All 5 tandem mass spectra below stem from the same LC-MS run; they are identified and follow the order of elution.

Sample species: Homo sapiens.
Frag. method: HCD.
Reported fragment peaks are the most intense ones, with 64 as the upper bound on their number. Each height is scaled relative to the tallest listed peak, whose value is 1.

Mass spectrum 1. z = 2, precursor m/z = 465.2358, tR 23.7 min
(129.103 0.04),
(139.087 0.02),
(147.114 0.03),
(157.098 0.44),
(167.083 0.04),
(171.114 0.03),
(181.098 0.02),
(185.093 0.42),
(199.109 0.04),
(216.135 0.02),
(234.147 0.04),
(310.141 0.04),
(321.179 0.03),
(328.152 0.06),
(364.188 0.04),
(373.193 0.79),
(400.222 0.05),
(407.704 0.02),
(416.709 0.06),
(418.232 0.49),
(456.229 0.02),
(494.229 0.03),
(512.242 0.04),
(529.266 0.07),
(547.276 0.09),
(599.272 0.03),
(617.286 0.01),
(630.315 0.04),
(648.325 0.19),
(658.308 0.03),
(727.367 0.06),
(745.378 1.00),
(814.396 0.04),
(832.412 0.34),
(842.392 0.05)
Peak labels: 147.114 [y1], 234.147 [y2], 321.179 [y3], 418.232 [y4], 547.276 [y5], 648.325 [y6], 745.378 [y7], 373.193 [y7^2], 832.412 [y8], 416.709 [y8^2], 185.093 [b2], 512.242 [b5], 129.103 [y1-H2O], 216.135 [y2-H2O], 400.222 [y4-H2O], 529.266 [y5-H2O], 630.315 [y6-H2O], 727.367 [y7-H2O], 364.188 [y7-H2O^2], 814.396 [y8-H2O], 407.704 [y8-H2O^2], 167.083 [b2-H2O], 494.229 [b5-H2O], 157.098 [a2], 456.229 [parent-H2O^2], 171.114 [internal PT-CO], 181.098 [internal PT-H2O], 199.109 [internal PT], 310.141 [internal PTE-H2O], 328.152 [internal PTE], 599.272 [internal PTEPSS]
Call: PSPTEPSSK (prob. 99%)
Molecular formula: C39H64N10O16 | Calculated monoisotopic mass: 928.4502 Da | Backbone bonds with an ion: 8 of 8 | Stretches of unproven order: none

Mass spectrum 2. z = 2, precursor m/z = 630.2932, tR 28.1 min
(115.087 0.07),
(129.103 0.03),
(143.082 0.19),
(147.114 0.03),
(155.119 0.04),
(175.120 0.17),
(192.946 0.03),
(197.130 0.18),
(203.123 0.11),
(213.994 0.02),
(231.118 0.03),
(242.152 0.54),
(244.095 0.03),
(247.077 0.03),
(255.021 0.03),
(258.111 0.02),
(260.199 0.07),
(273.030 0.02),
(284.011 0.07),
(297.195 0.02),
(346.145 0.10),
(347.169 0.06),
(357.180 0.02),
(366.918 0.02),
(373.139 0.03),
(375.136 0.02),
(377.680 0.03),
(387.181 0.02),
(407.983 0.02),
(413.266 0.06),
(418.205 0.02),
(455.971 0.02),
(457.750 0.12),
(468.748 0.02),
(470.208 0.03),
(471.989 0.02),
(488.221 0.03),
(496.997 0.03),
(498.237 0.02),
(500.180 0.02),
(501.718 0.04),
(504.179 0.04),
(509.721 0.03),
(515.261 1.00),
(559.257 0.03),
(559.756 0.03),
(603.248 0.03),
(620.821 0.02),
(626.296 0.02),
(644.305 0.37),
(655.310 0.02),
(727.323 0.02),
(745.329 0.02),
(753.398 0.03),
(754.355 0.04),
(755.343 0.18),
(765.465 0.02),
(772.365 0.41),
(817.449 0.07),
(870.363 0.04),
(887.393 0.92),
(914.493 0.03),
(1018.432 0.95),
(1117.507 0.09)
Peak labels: 175.120 [y1], 347.169 [y3], 418.205 [y4], 515.261 [y5], 644.305 [y6], 772.365 [y7], 887.393 [y8], 1018.432 [y9], 509.721 [y9^2], 1117.507 [y10], 559.257 [y10^2], 143.082 [b2], 242.152 [b3], 488.221 [b5], 745.329 [b7], 498.237 [y5-NH3], 626.296 [y6-H2O], 754.355 [y7-H2O], 755.343 [y7-NH3], 377.680 [y7-H2O^2], 870.363 [y8-NH3], 470.208 [b5-H2O], 115.087 [a2], 203.123 [internal VM-CO], 231.118 [internal VM], 244.095 [internal DQ], 247.077 [internal MD], 258.111 [internal QE], 346.145 [internal VMD], 373.139 [internal DQE], 375.136 [internal MDQ], 504.179 [internal MDQE], 559.756 [y10^2 M+1]
Call: AAVMDQEPAGN[+0.9840]R (prob. 99%)
Molecular formula: C50H82N16O20S | Calculated monoisotopic mass: 1258.5612 Da | Backbone bonds with an ion: 9 of 11 | Stretches of unproven order: G10-N11

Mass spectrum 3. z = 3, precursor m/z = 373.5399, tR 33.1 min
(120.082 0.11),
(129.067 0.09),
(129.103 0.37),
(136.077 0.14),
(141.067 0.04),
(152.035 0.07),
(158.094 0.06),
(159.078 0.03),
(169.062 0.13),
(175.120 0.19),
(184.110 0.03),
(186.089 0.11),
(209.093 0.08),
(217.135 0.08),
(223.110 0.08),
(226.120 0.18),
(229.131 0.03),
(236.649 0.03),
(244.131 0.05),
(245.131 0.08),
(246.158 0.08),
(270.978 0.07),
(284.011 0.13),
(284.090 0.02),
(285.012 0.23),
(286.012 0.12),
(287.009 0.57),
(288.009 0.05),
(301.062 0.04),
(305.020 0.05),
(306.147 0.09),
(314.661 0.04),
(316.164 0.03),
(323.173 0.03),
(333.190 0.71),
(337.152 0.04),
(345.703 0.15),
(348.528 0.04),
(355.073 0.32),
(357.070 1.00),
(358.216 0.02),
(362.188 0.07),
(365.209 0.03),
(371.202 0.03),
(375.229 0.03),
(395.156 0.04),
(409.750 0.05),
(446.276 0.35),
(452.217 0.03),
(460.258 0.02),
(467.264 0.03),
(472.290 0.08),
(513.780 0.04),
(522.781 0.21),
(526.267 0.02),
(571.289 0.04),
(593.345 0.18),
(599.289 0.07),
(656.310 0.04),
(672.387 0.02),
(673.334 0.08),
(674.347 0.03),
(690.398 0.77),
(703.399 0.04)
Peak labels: 175.120 [y1], 246.158 [y2], 333.190 [y3], 446.276 [y4], 593.345 [y5], 690.398 [y6], 345.703 [y6^2], 409.750 [y7^2], 467.264 [y8^2], 186.089 [b2], 526.267 [b5], 673.334 [b6], 229.131 [y2-NH3], 316.164 [y3-NH3], 672.387 [y6-H2O], 522.781 [y9-NH3^2], 169.062 [b2-NH3], 284.090 [b3-NH3], 656.310 [b6-NH3], 158.094 [a2], 141.067 [internal SA-H2O], 159.078 [internal SA], 217.135 [internal PF-CO], 244.131 [internal DK], 245.131 [internal PF], 358.216 [internal PFL], 120.082 [imm F]
Call: GQDKPFLSAR (prob. 99%)
Molecular formula: C49H79N15O15 | Calculated monoisotopic mass: 1117.5880 Da | Backbone bonds with an ion: 8 of 9 | Taxon: Homo sapiens | Stretches of unproven order: G1-Q2

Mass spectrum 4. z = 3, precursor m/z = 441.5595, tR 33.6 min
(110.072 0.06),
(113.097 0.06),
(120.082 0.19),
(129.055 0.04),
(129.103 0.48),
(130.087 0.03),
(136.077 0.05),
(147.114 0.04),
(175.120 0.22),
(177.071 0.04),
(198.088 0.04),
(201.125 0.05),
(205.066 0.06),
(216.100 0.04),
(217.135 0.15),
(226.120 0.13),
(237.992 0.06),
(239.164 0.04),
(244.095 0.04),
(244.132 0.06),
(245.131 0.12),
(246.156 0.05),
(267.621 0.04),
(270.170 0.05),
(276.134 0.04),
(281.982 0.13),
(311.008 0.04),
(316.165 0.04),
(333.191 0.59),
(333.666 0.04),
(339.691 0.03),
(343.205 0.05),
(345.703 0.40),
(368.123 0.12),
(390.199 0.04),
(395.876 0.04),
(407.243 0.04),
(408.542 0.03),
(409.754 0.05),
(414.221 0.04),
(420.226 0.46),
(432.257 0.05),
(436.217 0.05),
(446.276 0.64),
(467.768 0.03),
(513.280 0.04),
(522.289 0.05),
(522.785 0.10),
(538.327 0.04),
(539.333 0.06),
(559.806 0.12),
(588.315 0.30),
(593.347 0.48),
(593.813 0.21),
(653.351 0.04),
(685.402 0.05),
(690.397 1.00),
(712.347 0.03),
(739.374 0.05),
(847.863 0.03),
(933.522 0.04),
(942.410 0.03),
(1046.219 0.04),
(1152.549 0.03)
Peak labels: 175.120 [y1], 246.156 [y2], 333.191 [y3], 446.276 [y4], 593.347 [y5], 690.397 [y6], 345.703 [y6^2], 409.754 [y7^2], 933.522 [y8], 559.806 [y10^2], 588.315 [y11^2], 205.066 [b2], 316.165 [y3-NH3], 522.289 [y9-H2O^2], 522.785 [y9-NH3^2], 198.088 [b3-CH4SO], 177.071 [a2], 420.226 [parent-CH4SO^3], 201.125 [internal LS], 216.100 [internal QD-CO], 217.135 [internal PF-CO], 244.095 [internal QD], 244.132 [internal DK], 245.131 [internal PF], 120.082 [imm F]
Call: M[+15.9949]GGQDKPFLSAR (prob. 99%)
Molecular formula: C56H91N17O18S | Calculated monoisotopic mass: 1321.6449 Da | Backbone bonds with an ion: 10 of 11 | Taxon: Homo sapiens | Stretches of unproven order: G3-Q4

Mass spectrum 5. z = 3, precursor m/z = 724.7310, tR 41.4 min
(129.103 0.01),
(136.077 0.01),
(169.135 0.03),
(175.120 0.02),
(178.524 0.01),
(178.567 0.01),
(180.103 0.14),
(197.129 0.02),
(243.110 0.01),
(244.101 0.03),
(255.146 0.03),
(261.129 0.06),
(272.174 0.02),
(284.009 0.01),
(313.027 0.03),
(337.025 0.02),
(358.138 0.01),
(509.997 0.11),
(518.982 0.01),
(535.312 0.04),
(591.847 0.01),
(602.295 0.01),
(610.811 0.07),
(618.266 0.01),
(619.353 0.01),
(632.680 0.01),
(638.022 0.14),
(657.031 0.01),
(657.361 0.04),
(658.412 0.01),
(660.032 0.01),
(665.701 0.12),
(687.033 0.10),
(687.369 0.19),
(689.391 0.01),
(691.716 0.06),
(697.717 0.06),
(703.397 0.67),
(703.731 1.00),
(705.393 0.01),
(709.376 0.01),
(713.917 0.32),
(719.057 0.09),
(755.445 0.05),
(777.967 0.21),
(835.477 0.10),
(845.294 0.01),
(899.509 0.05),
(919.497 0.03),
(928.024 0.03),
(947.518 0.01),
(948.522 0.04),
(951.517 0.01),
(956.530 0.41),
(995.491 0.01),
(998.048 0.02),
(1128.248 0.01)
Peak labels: 175.120 [y1], 272.174 [y2], 755.445 [y7], 535.312 [y10^2], 591.847 [y11^2], 713.917 [y13^2], 777.967 [y14^2], 835.477 [y15^2], 899.509 [y16^2], 928.024 [y17^2], 956.530 [y18^2], 638.022 [y18^3], 687.033 [y19^3], 261.129 [b2], 618.266 [b6], 709.376 [b13^2], 255.146 [y2-NH3], 705.393 [y13-NH3^2], 919.497 [y17-NH3^2], 947.518 [y18-H2O^2], 197.129 [b2-CH4SO], 703.397 [parent-CH4SO^3], 719.057 [parent-NH3^3], 243.110 [internal GGQ], 358.138 [internal GGQD], 687.369 [y19^3 M+1], 703.731 [parent-CH4SO^3 M+1]
Call: LM[+15.9949]GGQDKPFLSARPSTVVPR (prob. 99%)
Molecular formula: C95H158N28O28S | Calculated monoisotopic mass: 2171.1521 Da | Backbone bonds with an ion: 12 of 19 | Taxon: Homo sapiens | Stretches of unproven order: P8-F9, S11-R13, P14-V18